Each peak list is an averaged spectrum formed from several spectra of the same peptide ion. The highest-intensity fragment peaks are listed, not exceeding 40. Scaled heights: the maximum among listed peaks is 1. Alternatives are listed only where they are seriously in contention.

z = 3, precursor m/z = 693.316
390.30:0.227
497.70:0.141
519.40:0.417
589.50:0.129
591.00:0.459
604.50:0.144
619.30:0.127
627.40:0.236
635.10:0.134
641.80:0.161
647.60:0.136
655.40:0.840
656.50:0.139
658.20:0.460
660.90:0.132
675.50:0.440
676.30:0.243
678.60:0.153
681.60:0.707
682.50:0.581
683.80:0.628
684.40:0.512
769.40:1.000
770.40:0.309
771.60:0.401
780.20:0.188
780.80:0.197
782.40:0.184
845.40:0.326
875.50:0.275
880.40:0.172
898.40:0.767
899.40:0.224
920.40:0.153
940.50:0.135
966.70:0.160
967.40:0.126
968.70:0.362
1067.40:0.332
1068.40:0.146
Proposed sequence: AAGESNKFDFLESYENEK (0.99)
Elemental formula: C91H132N22O34; Matched intensity: 57%; Bond coverage: 11 of 17; From protein: ATP synthase subunit H, mitochondrial (atp14, O59673); Position in protein: 84-101; Taxon: Schizosaccharomyces pombe
Fragment ions: y3 at 390.30, y4 at 519.40, b11^2 at 591.00, y15^3 at 627.40, b12^2 at 655.40, b7 at 658.20, y6 at 769.40, y6 iso1 at 770.40, b14-H2O^2 at 771.60, b14^2 at 780.80, y14^2 at 875.50, y7-H2O at 880.40, y7 at 898.40, y7 iso1 at 899.40, b9 at 920.40, b17^2 at 966.70, y16^2 at 968.70, b10 at 1067.40, b10 iso1 at 1068.40

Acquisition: Biological source: Schizosaccharomyces pombe. The fragments were produced by CID. Fragment m/z values are accurate only to about 0.5.